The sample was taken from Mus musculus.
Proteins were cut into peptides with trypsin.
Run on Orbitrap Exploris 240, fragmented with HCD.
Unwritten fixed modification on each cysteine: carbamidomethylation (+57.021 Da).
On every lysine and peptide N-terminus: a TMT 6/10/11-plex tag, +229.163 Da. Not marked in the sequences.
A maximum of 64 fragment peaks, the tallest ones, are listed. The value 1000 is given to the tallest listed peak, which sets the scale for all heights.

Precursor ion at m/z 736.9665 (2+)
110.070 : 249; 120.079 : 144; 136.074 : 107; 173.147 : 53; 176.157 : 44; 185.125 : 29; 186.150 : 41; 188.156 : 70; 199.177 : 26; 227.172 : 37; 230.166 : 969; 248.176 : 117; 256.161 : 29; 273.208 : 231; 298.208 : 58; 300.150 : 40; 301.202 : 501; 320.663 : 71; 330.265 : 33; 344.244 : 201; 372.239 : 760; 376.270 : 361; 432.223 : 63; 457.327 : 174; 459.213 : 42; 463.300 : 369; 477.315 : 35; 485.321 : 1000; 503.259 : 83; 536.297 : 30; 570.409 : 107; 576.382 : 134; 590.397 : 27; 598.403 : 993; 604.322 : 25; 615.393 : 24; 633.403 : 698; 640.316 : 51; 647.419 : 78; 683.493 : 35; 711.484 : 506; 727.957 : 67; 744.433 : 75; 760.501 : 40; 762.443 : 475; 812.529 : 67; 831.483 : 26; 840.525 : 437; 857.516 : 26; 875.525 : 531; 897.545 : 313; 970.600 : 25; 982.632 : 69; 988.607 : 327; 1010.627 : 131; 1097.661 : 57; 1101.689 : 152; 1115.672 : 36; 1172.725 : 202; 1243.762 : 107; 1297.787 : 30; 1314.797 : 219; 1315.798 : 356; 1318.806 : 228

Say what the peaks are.
y1 +K (376.270); y2 +S (463.300); y3 +L (576.382); y4 +G (633.403); y5 +E (762.443); y6 +L (875.525); y7 +L (988.607); y8 +L (1101.689); y9 +A (1172.725); b1 +A (301.202); b2 +A (372.239); b3 +L (485.321); b4 +L (598.403); b5 +L (711.484); b6 +E (840.525); b7 +G (897.545); b8 +L (1010.627); b9 +S (1097.661); y4-H2O (615.393); y5-H2O (744.433); y6-H2O (857.516); y7-H2O (970.600); a1 (273.208); a2 (344.244); a3 (457.327); a4 (570.409); a5 (683.493); a6 (812.529); a8 (982.632); p-H2O^2 (727.957); internal-AL (185.125); internal-LL-CO (199.177); internal-LL (227.172); internal-ALL (298.208); internal-LEG (300.150); intact tag (230.166)

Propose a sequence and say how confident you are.
* AALLLEGLSK (prob. 0.99)

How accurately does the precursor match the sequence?
Calculated m/z: 736.9763; error: -13.2 ppm.

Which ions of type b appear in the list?
b1, b2, b3, b4, b5, b6, b7, b8 and b9.